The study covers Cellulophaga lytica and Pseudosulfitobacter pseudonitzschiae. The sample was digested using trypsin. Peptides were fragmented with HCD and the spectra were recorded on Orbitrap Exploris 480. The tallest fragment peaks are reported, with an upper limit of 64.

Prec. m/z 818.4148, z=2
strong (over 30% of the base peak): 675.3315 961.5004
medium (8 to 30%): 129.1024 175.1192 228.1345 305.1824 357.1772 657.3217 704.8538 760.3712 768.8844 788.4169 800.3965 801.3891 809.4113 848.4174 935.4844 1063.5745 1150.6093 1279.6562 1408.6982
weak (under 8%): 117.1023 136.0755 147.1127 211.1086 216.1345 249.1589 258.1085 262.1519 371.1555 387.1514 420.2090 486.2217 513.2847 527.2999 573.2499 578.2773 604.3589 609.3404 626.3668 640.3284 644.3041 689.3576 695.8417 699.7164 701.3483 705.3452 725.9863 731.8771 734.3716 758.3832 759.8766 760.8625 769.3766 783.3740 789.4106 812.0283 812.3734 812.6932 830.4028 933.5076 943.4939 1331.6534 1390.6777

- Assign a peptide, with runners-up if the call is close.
  VQEESKFIPGTDGTK (0.99)

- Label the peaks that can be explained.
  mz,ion
675.3315,y7
961.5004,b8
935.4844,y9
228.1345,b2
848.4174,b7
788.4169,y8
1150.6093,y11
1408.6982,y13
305.1824,y3
704.8538,y13^2
809.4113,parent-18^2
768.8844,y14^2
129.1024,y1-18
357.1772,b3
1279.6562,y12
657.3217,y7-18
1063.5745,y10
760.3712,y14-17^2
830.4028,b7-18
701.3483,b6
211.1086,b2-17
486.2217,b4
759.8766,y14-18^2
147.1127,y1
695.8417,y13-18^2
943.4939,b8-18
1331.6534,b12
578.2773,y6
420.2090,y4
933.5076,a8
640.3284,y12^2
573.2499,b5
1390.6777,y13-18
258.1085,internal QE
387.1514,internal QEE
216.1345,internal SK
371.1555,internal PGTD

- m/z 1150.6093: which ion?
  The peak at m/z 1150.6093 comes from y11, that is, the last 11 residues (SKFIPGTDGTK), charge 1+.

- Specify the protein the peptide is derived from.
  Tryptophan--tRNA ligase (Celly_1422, F0RHY5, Cellulophaga lytica), residues 178 to 192.

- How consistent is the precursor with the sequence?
  The error is -0.1 ppm, given a calculated m/z of 818.4149.